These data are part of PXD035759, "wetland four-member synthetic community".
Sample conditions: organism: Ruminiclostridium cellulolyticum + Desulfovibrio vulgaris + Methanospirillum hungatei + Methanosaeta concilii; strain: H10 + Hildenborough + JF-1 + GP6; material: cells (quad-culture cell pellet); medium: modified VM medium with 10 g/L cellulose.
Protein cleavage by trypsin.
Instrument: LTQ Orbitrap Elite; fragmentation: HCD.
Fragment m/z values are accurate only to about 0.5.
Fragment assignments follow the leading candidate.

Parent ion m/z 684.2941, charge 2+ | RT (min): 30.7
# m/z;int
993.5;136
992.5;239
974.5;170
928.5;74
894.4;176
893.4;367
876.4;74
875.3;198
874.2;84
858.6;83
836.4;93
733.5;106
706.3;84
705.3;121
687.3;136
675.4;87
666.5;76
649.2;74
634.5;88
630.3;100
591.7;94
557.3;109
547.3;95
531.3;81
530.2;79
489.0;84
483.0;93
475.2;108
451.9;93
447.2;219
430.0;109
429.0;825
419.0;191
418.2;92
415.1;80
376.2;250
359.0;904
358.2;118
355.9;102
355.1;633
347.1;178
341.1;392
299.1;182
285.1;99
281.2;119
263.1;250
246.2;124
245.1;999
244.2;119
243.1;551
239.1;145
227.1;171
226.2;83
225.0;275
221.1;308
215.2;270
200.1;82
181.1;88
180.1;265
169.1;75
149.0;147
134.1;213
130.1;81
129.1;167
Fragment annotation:
134.1: y1
245.1: y2-H2O
263.1: y2
347.1: b3
358.2: y3-H2O
376.2: y3
418.2: b4
475.2: y4
530.2: b5-NH3
547.3: b5
630.3: b6-H2O
675.4: p-H2O(2+)
687.3: b7-H2O
705.3: b7
836.4: b8
875.3: b9-H2O
893.4: b9
894.4: b9 isotope
974.5: b10-H2O
992.5: b10
993.5: b10 isotope
Putative peptide: M[+15.9949]AQAETGMGVIED 0.99
Monoisotopic mass: 1366.5745 Da; Error: -0.6 ppm; Source protein: Aldehyde-alcohol dehydrogenase (Ccel_3198, B8I0G2); Peptide ends: one end was not made by the enzyme